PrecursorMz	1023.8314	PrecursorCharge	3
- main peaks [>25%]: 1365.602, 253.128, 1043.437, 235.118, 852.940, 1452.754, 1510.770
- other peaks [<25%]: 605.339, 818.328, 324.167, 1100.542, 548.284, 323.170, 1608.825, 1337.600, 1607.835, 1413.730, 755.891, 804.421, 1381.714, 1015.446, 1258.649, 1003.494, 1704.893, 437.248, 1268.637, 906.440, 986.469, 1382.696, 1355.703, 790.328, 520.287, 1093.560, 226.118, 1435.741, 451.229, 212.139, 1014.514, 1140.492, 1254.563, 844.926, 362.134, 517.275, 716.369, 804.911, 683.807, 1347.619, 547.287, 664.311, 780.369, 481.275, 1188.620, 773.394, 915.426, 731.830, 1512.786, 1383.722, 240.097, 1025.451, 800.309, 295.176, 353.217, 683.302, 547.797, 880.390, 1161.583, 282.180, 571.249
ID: YSEATEHPGAPPQPPPPQQQQAQPALAPH
How sure: 90%
Other candidates: none in contention
Modifications: none | Molecular formula: C136H201N39O43 | Calculated monoisotopic mass: 3068.4740 Da | Precursor mass error: -0.5 ppm | Share of listed intensity explained: 74% | Cleavages seen: 12 of 28 | Source protein: Microtubule associated protein 6 (MAP6, A0A5F8AFI8) | Location: 33-61 | Organism: Macaca mulatta | Order taken from the database: Y1-H7, P8-A10, P12-Q13, P17-Q18, Q19-Q23, P24-A25, P28-H29
Identified fragments: 226.118 = internal PQ; 235.118 = y2-H2O; 253.128 = y2; 282.180 = internal PAL; 323.170 = internal PPQ; 324.167 = y3; 353.217 = internal PALA; 362.134 = b3-H2O; 437.248 = y4; 451.229 = internal PPQQ; 517.275 = internal PPQPP; 548.284 = internal PPPQQ; 605.339 = y6; 683.302 = b13 2+; 683.807 = b13 2+ iso1; 716.369 = y7-NH3; 731.830 = b14 2+; 755.891 = y14 2+; 790.328 = a7; 800.309 = b7-H2O; 818.328 = b7; 852.940 = y16 2+; 1015.446 = a10; 1043.437 = b10; 1140.492 = b11; 1188.620 = y11; 1337.600 = a13; 1365.602 = b13; 1413.730 = y13; 1510.770 = y14; 1607.835 = y15; 1608.825 = y15 iso1; 1704.893 = y16

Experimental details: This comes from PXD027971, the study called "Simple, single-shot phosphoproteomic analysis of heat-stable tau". The study's record names Macaca mulatta and Rattus norvegicus. Sample details: material: dorsolateral prefrontal cortex; time: 25.3 years of age; age group: aged; extract: heat-stable fraction, total lysate (unenriched). The proteins had been digested by trypsin. Spectra were acquired on Q Exactive.